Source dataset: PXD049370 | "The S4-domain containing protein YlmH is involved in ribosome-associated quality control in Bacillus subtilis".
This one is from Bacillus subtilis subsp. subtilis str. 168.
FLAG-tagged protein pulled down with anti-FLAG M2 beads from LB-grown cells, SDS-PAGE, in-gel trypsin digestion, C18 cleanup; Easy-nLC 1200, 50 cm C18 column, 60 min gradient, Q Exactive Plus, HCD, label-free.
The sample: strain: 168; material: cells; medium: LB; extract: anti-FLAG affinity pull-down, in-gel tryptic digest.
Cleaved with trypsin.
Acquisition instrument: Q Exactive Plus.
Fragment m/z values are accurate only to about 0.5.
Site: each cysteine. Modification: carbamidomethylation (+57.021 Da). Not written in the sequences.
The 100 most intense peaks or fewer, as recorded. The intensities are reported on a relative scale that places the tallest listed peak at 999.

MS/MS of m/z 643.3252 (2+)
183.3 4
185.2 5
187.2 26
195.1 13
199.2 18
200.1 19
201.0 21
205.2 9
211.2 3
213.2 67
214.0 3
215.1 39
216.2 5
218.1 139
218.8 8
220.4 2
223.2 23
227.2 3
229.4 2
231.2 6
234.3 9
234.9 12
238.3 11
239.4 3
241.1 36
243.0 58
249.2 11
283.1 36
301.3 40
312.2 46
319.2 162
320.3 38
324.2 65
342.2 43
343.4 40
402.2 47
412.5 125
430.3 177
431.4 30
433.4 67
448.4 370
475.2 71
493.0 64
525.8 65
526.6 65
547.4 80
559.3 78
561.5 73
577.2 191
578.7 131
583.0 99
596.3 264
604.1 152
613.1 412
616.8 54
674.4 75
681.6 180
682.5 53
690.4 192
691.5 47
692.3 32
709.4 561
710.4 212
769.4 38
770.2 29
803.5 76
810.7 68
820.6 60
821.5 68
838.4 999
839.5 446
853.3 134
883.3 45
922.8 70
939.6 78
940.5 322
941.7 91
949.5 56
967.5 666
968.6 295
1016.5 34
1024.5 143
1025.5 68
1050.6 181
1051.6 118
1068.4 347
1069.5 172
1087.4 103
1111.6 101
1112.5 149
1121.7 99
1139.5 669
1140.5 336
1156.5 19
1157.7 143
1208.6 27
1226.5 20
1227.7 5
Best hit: (ac)-RFSYIEETAK, probable
PTMs: acetylation on the N-terminus | Calculated mass: 1284.6350 Da | Mass error: +0.6 ppm | Source protein: Uncharacterized protein YabN (yabN, P37556) | Protein positions: 452-461 | Neutral mass: 1284.636 Da | Order not shown by the fragments: R1-F2
Peaks accounted for:
b(6): 838.4
b(9): 1139.5
b(7): 967.5
b(5): 709.4
b(6) isotope: 839.5
y(4): 448.4
b(8): 1068.4
b(9) isotope: 1140.5
y(8): 940.5
b(7) isotope: 968.6
b(4): 596.3
b(5) isotope: 710.4
y(6): 690.4
y(5): 577.2
b(8)-H2O: 1050.6
y(4)-H2O: 430.3
y(3): 319.2
y(2): 218.1
y(7): 853.3
b(8)-H2O isotope: 1051.6
y(8) isotope: 941.7
y(5)-H2O: 559.3
b(6)-NH3: 821.5
b(3): 433.4
b(7)-H2O: 949.5
y(3)-H2O: 301.3
y(4)-H2O isotope: 431.4
y(2)-NH3: 201.0